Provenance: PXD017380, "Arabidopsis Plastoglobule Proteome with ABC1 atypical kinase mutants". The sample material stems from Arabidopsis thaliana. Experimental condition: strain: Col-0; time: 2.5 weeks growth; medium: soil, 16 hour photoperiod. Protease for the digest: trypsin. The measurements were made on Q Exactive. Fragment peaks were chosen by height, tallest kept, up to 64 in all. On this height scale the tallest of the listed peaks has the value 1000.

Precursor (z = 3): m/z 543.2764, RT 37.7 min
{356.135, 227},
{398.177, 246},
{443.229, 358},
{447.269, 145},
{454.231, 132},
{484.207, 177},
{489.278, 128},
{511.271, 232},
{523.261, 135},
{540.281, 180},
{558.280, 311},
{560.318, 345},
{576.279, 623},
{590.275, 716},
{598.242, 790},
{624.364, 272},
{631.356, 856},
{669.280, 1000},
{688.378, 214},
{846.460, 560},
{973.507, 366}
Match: M[Oxidation]HAQNAIM[Oxidation]LHLLGF (confidence 0.90)
PTMs: oxidation on M1 and oxidation on M8
Formula: C72H114N20O19S2
Monoisotopic mass: 1626.8011 Da
Precursor error: +3.9 ppm
Share of listed intensity explained: 41%
Measured neutral mass: 1626.807 Da
Order not shown by the fragments: M1-N5, M8-H10, L11-F14
Marked peaks: 669.28 = b6, 598.24 = b5, 590.28 = b10(2+), 846.46 = y7, 511.27 = int. IM[Oxidation]LH